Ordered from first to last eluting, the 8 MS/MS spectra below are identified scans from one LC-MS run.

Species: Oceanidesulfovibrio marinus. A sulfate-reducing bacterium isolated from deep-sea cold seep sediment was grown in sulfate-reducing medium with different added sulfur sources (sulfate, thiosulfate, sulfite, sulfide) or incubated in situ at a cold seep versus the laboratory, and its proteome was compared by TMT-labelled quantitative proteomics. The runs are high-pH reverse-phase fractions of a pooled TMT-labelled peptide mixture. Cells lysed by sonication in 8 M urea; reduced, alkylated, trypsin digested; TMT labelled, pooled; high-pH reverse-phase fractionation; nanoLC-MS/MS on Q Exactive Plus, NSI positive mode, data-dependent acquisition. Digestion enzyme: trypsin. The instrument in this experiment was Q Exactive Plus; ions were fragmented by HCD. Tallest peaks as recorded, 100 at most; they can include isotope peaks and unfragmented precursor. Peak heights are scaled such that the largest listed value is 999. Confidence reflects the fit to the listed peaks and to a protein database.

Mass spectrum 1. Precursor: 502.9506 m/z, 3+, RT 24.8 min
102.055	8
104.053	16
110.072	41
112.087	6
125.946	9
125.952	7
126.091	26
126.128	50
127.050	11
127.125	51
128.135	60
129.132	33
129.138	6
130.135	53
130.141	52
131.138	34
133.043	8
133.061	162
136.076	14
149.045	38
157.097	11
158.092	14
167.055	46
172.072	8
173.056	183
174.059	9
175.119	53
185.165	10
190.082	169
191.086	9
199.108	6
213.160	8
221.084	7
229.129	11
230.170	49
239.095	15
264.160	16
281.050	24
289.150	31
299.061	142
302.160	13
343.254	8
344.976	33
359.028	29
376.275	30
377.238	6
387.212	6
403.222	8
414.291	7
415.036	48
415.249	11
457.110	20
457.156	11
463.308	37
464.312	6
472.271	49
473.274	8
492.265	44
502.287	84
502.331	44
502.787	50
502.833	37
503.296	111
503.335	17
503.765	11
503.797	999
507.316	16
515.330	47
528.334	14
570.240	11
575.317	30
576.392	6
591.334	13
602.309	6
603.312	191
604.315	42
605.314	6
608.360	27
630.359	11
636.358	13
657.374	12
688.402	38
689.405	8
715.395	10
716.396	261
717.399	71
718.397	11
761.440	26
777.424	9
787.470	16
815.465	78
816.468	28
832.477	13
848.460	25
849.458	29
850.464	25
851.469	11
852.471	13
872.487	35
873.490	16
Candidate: (+229.16)-LANEC(+57.02)NLSK(+229.16)
Estimated probability: 90%
Alternative assignments: -
Fragment ions: imm. E at 102.055, reporter ion at 126.128, reporter ion at 127.125, reporter ion at 128.135, reporter ion at 129.132, reporter ion at 129.138, reporter ion at 130.135, reporter ion at 130.141, reporter ion at 131.138, imm. C(cam) at 133.043, whole tag at 230.170, b1+ at 343.254, y1+ at 376.275, b2+ at 414.291, y2+ at 463.308, y2+ isotope at 464.312, b3+ at 528.334, y3+ at 576.392, b4+ at 657.374

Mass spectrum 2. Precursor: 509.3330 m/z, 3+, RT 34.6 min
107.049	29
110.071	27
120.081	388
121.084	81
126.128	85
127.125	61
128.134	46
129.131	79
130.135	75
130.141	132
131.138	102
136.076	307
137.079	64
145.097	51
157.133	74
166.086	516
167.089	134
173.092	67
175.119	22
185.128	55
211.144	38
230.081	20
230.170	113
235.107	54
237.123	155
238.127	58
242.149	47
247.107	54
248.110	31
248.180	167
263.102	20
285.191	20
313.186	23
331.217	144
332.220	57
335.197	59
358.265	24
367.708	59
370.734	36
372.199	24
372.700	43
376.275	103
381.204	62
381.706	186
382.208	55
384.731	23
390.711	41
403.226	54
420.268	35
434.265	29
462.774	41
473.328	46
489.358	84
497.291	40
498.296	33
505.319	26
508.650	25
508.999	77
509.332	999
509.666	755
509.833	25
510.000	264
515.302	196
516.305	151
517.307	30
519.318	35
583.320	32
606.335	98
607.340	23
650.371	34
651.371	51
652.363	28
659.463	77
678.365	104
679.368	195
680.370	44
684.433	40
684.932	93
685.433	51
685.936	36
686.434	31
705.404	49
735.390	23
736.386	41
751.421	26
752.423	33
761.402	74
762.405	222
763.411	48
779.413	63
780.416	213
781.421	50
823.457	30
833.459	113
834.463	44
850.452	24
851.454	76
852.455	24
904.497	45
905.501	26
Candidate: (+229.16)-RPGEVVGLLK(+229.16)
Estimated probability: 90%
Alternative assignments: -
Fragment ions: reporter ion at 126.128, reporter ion at 127.125, reporter ion at 128.134, reporter ion at 129.131, reporter ion at 130.135, reporter ion at 130.141, reporter ion at 131.138, whole tag at 230.170, b4++ at 335.197, y1-H2O+ at 358.265, y1+ at 376.275, b5++ at 384.731, b6++ at 434.265, b7++ at 462.774, y2+ at 489.358, prec+++ at 509.332, prec+++ isotope at 509.666, prec+++ 2nd isotope at 510.000, b8++ at 519.318, b4-H2O+ at 651.371, b4-NH3+ at 652.363, y4+ at 659.463, b5-NH3+ at 751.421

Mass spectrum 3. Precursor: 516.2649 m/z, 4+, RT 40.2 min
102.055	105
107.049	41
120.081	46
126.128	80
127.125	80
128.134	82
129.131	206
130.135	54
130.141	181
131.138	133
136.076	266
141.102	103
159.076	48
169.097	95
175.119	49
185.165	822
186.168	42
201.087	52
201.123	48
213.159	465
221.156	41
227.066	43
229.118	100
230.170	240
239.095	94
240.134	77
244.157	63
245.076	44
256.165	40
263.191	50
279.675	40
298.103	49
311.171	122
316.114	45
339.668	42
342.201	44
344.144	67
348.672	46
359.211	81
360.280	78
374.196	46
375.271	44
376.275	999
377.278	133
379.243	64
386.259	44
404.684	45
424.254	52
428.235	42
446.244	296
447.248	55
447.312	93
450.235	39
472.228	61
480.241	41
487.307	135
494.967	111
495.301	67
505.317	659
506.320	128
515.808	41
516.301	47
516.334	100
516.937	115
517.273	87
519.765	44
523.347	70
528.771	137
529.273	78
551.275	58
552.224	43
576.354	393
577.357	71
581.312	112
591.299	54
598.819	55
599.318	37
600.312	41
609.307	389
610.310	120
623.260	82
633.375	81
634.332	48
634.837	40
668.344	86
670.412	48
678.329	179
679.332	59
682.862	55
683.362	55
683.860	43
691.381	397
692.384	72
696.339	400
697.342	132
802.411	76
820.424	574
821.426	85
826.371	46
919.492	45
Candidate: (+42.01)-MIQVESNLDVADNSGAK(+229.16)
Estimated probability: 90%
Alternative assignments: -
Fragment ions: imm. E at 102.055, reporter ion at 126.128, reporter ion at 127.125, reporter ion at 128.134, reporter ion at 129.131, reporter ion at 130.135, reporter ion at 130.141, reporter ion at 131.138, whole tag at 230.170, y3-NH3++ at 244.157, y1+ at 376.275, y1+ isotope at 377.278, y7++ at 446.244, y2+ at 447.312, y3-NH3+ at 487.307, b7-H2O+ at 826.371

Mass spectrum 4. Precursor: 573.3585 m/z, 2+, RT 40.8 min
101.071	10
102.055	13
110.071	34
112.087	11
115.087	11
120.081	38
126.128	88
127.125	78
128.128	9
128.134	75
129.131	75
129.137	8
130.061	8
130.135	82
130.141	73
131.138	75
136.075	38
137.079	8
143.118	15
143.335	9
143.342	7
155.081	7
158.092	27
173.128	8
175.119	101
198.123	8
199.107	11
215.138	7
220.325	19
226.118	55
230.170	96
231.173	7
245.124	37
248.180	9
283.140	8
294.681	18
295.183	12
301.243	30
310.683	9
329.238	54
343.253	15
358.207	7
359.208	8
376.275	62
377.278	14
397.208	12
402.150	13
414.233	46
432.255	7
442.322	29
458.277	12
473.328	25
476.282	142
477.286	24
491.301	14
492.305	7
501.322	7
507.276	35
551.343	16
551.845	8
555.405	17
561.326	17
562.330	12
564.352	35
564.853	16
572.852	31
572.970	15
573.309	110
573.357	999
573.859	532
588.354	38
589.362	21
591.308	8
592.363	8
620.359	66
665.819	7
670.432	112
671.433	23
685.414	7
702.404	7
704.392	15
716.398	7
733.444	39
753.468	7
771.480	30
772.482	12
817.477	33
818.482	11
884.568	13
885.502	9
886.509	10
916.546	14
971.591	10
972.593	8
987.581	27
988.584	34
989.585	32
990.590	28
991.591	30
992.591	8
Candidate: (+229.16)-VLLDTLSR
Estimated probability: 99%
Alternative assignments: -
Fragment ions: imm. R-NH3 at 112.087, reporter ion at 126.128, reporter ion at 127.125, reporter ion at 128.128, reporter ion at 128.134, reporter ion at 129.131, reporter ion at 129.137, reporter ion at 130.135, reporter ion at 130.141, reporter ion at 131.138, y1-NH3+ at 158.092, y1+ at 175.119, whole tag at 230.170, whole tag isotope at 231.173, y2-NH3+ at 245.124, a1+ at 301.243, b1+ at 329.238, y3-NH3+ at 358.207, b2+ at 442.322, y4+ at 476.282, y4+ isotope at 477.286, b3+ at 555.405, prec-H2O++ at 564.352, prec-H2O++ isotope at 564.853, prec++ at 573.357, prec++ isotope at 573.859, y5+ at 591.308, b4+ at 670.432, b4+ isotope at 671.433, y6+ at 704.392, b5-H2O+ at 753.468, b5+ at 771.480, b5+ isotope at 772.482, y7+ at 817.477, y7+ isotope at 818.482, b6+ at 884.568, b7+ at 971.591, b7+ isotope at 972.593

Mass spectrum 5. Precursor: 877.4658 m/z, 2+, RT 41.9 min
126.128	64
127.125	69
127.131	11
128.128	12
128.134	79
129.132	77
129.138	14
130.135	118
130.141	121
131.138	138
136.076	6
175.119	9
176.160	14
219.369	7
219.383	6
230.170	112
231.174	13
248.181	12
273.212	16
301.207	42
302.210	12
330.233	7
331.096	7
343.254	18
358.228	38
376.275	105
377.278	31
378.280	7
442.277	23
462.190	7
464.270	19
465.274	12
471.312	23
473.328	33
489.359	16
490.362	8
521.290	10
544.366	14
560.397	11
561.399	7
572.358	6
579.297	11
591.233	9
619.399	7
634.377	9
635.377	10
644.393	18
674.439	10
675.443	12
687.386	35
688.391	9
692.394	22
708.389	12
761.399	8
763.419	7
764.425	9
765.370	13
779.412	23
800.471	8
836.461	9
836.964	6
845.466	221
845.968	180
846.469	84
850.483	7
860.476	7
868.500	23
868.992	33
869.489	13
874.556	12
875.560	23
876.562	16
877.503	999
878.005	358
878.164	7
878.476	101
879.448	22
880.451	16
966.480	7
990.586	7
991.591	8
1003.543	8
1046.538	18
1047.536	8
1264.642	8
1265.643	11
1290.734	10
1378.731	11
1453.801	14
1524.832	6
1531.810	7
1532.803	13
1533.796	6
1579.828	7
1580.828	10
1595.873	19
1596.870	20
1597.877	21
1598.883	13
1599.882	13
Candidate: (+229.16)-QITDLM(+15.99)DGAGMK(+229.16)
Estimated probability: 98%
Alternative assignments: -
Fragment ions: reporter ion at 126.128, reporter ion at 127.125, reporter ion at 127.131, reporter ion at 128.128, reporter ion at 128.134, reporter ion at 129.132, reporter ion at 129.138, reporter ion at 130.135, reporter ion at 130.141, reporter ion at 131.138, whole tag at 230.170, whole tag isotope at 231.174, a1+ at 330.233, b1+ at 358.228, y1+ at 376.275, y1+ isotope at 377.278, y1+ 2nd isotope at 378.280, b2+ at 471.312, a3+ at 544.366, b3+ at 572.358, y4+ at 635.377, b4+ at 687.386, b4+ isotope at 688.391, y5+ at 692.394, b5+ at 800.471, prec-CH4SO++ at 845.466, prec-CH4SO++ isotope at 845.968, prec-CH4SO++ 2nd isotope at 846.469, y8-CH4SO+ at 1003.543
Looks chimeric with: (+229.16)-AYGLEDSINAIK(+229.16), charge 2, m/z 876.50; its peaks: b2+ at 464.270, y2+ at 489.359, b3+ at 521.290, y3+ at 560.397, b4+ at 634.377, y4+ at 674.439, b5+ at 763.419, y6+ at 874.556

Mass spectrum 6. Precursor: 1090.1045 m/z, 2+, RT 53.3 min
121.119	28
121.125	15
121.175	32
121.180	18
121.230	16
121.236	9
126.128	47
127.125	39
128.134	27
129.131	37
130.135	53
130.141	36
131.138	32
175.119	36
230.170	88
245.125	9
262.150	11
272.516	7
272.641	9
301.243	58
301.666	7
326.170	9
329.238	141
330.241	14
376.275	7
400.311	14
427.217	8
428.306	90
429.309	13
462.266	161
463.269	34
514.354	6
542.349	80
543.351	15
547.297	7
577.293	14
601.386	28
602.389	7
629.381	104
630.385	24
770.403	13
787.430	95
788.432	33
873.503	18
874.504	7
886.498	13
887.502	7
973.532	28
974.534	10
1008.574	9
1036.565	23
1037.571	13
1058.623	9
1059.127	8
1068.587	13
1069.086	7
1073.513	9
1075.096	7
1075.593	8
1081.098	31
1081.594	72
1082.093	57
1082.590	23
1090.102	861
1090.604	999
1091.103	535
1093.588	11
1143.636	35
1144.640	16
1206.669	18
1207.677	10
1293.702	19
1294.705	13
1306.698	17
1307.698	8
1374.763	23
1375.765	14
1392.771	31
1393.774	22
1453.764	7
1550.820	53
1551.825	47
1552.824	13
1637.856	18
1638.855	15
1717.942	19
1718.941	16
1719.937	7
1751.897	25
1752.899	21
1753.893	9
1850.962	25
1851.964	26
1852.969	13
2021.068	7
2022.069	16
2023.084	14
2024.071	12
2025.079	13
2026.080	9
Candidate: (+229.16)-VVNSPFYGLSVPIDTVSR
Estimated probability: 99%
Alternative assignments: -
Fragment ions: reporter ion at 126.128, reporter ion at 127.125, reporter ion at 128.134, reporter ion at 129.131, reporter ion at 130.135, reporter ion at 130.141, reporter ion at 131.138, y1+ at 175.119, whole tag at 230.170, y2-NH3+ at 245.125, y2+ at 262.150, a1+ at 301.243, PID internal at 326.170, b1+ at 329.238, b1+ isotope at 330.241, a2+ at 400.311, PIDT internal at 427.217, b2+ at 428.306, b2+ isotope at 429.309, y4+ at 462.266, y4+ isotope at 463.269, a3+ at 514.354, b3+ at 542.349, b3+ isotope at 543.351, y5+ at 577.293, a4+ at 601.386, a4+ isotope at 602.389, b4+ at 629.381, b4+ isotope at 630.385, y7-NH3+ at 770.403, y7+ at 787.430, y7+ isotope at 788.432, b6+ at 873.503, b6+ isotope at 874.504, y8+ at 886.498, y8+ isotope at 887.502, y9+ at 973.532, y9+ isotope at 974.534, a7+ at 1008.574, b7+ at 1036.565, b7+ isotope at 1037.571, prec-H2O++ at 1081.098, prec-NH3++ at 1081.594, prec-NH3++ isotope at 1082.093, prec-NH3++ 2nd isotope at 1082.590, prec++ at 1090.102, prec++ isotope at 1090.604, prec++ 2nd isotope at 1091.103, b8+ at 1093.588, y11+ at 1143.636, y11+ isotope at 1144.640, b9+ at 1206.669, b9+ isotope at 1207.677, b10+ at 1293.702, b10+ isotope at 1294.705, y12+ at 1306.698, y12+ isotope at 1307.698, b11-H2O+ at 1374.763, b11-H2O+ isotope at 1375.765, b11+ at 1392.771, b11+ isotope at 1393.774, y13+ at 1453.764, y14+ at 1550.820, y14+ isotope at 1551.825, y14+ 2nd isotope at 1552.824, y15+ at 1637.856, y15+ isotope at 1638.855, b14+ at 1717.942, b14+ isotope at 1718.941, b14+ 2nd isotope at 1719.937, y16+ at 1751.897, y16+ isotope at 1752.899, y16+ 2nd isotope at 1753.893, y17+ at 1850.962, y17+ isotope at 1851.964, y17+ 2nd isotope at 1852.969

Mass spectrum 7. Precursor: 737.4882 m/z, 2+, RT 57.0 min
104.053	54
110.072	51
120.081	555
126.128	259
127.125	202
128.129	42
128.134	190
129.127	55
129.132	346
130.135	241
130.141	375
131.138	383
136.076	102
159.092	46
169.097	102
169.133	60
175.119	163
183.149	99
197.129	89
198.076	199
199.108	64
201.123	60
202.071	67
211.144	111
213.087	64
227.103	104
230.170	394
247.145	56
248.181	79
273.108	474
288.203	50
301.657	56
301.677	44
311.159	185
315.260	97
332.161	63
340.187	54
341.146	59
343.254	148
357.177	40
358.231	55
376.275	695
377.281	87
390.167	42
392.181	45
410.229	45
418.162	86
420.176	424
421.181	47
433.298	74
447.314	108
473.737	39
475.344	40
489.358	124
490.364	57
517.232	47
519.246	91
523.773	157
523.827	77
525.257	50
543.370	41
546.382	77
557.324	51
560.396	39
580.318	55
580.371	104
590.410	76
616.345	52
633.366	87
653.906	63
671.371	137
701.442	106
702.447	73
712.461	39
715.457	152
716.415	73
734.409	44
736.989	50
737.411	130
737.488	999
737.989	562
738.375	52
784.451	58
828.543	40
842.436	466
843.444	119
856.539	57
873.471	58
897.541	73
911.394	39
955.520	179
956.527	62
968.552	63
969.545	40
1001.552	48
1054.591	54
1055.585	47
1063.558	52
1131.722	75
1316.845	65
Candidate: (+229.16)-IISIIDTLK(+229.16)
Estimated probability: 90%
Alternative assignments: -
Fragment ions: reporter ion at 126.128, reporter ion at 127.125, reporter ion at 128.129, reporter ion at 128.134, reporter ion at 129.127, reporter ion at 129.132, reporter ion at 130.135, reporter ion at 130.141, reporter ion at 131.138, whole tag at 230.170, a1+ at 315.260, b1+ at 343.254, y1+ at 376.275, y1+ isotope at 377.281, y2+ at 489.358, y2+ isotope at 490.364, b3+ at 543.370, y3+ at 590.410, prec++ at 737.488, prec++ isotope at 737.989, y8+ at 1131.722

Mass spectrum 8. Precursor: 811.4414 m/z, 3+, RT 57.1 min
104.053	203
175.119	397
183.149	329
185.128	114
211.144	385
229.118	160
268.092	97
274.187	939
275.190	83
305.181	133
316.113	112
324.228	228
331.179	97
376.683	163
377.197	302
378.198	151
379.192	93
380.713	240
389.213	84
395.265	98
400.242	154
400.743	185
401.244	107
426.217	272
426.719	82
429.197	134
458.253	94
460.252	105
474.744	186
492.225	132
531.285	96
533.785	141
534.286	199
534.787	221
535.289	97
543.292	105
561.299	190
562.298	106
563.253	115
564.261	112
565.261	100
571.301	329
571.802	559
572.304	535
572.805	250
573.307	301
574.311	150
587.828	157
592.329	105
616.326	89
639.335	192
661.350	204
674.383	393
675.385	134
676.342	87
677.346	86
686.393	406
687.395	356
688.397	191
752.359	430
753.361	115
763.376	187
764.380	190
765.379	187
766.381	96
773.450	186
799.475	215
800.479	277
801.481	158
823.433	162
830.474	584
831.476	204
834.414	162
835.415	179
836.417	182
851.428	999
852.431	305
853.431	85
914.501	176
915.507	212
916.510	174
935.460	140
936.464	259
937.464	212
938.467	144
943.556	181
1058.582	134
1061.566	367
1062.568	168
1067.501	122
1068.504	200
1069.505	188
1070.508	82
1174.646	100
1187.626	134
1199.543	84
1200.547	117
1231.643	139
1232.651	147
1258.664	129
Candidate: (+229.16)-TFNC(+57.02)VPIIAEDLGVITADVR
Estimated probability: 99%
Alternative assignments: -
Fragment ions: y1+ at 175.119, y2+ at 274.187, y2+ isotope at 275.190, AED internal at 316.113, PII internal at 324.228, y3+ at 389.213, PIIA internal at 395.265, IAED internal at 429.197, y4+ at 460.252, y5-H2O+ at 543.292, y5+ at 561.299, y5+ isotope at 562.298, b3+ at 592.329, PIIAED internal at 639.335, y6+ at 674.383, y6+ isotope at 675.385, b4+ at 752.359, b4+ isotope at 753.361, y7+ at 773.450, a5+ at 823.433, y8+ at 830.474, y8+ isotope at 831.476, b5+ at 851.428, b5+ isotope at 852.431, b5+ 2nd isotope at 853.431, y9+ at 943.556, y10+ at 1058.582, b7+ at 1061.566, b7+ isotope at 1062.568, b8+ at 1174.646, y11+ at 1187.626, y12+ at 1258.664